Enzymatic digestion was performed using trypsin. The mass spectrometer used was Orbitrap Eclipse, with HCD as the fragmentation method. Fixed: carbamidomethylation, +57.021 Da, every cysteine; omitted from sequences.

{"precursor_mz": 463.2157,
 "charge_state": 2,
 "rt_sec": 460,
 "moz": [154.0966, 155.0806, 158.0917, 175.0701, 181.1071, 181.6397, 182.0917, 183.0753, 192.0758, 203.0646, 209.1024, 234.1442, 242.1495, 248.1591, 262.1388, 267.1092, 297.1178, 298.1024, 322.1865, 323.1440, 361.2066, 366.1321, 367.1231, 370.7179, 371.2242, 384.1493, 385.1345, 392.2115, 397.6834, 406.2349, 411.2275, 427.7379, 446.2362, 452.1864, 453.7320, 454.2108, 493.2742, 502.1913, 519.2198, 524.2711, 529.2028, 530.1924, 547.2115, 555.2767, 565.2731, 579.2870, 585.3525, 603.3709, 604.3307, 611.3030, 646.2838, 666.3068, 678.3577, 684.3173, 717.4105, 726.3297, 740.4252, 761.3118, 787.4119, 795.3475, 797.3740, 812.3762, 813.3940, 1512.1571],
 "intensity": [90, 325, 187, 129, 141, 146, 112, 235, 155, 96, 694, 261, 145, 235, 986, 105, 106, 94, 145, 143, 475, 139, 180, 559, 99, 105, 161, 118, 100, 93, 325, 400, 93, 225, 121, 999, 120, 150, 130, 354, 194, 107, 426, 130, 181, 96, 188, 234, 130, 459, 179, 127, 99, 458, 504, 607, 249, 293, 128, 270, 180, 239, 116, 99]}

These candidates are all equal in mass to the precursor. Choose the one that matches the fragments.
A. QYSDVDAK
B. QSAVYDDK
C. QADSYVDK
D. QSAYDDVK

C
How many b and y ions match? 1 for A, 2 for B, 6 for C and 2 for D.

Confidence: 99%
Peak annotations:
262.1388 y2
361.2066 y3
524.2711 y4
611.3030 y5
726.3297 y6
797.3740 y7
182.0917 b2-H2O
183.0753 b2-NH3
297.1178 b3-H2O
298.1024 b3-NH3
384.1493 b4-H2O
385.1345 b4-NH3
547.2115 b5-H2O
646.2838 b6-H2O
761.3118 b7-H2O
454.2108 precursor-H2O(2+)
366.1321 int DSY